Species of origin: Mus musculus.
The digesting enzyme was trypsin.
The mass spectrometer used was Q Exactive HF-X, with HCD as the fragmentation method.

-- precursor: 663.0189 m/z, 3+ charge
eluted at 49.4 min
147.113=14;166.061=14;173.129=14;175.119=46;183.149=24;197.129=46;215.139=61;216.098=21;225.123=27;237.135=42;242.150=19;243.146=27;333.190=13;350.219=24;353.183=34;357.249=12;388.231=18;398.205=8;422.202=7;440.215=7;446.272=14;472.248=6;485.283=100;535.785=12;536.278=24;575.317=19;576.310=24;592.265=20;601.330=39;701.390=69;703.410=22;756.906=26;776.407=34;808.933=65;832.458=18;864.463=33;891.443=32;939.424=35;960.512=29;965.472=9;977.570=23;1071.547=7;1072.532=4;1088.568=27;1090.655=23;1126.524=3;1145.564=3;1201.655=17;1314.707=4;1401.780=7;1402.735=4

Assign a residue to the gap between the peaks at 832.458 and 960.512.
The gap amounts to 128.054; the matching residue is glutamine (Q) at residue mass 128.059.

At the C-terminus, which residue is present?
Arginine, written R.

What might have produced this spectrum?
1. ELQSQSLLQQEKELSAR - 99%

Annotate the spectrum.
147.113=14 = ?;166.061=14 = ?;173.129=14 = ?;175.119=46 = y1;183.149=24 = ?;197.129=46 = ?;215.139=61 = a2;216.098=21 = internal QS;225.123=27 = b2-H2O;237.135=42 = ?;242.150=19 = internal LQ;243.146=27 = ?;333.190=13 = y3;350.219=24 = ?;353.183=34 = b3-H2O;357.249=12 = ?;388.231=18 = ?;398.205=8 = ?;422.202=7 = ?;440.215=7 = b4-H2O;446.272=14 = y4;472.248=6 = y8-NH3²⁺;485.283=100 = ?;535.785=12 = y9-H2O²⁺;536.278=24 = y9-NH3²⁺;575.317=19 = y5;576.310=24 = ?;592.265=20 = ?;601.330=39 = y10²⁺;701.390=69 = y12²⁺;703.410=22 = y6;756.906=26 = y13-NH3²⁺;776.407=34 = ?;808.933=65 = y14²⁺;832.458=18 = y7;864.463=33 = y15-NH3²⁺;891.443=32 = ?;939.424=35 = ?;960.512=29 = y8;965.472=9 = ?;977.570=23 = ?;1071.547=7 = y9-NH3;1072.532=4 = ?;1088.568=27 = y9;1090.655=23 = ?;1126.524=3 = ?;1145.564=3 = ?;1201.655=17 = y10;1314.707=4 = ?;1401.780=7 = y12;1402.735=4 = ?

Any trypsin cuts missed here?
1 found, after K12.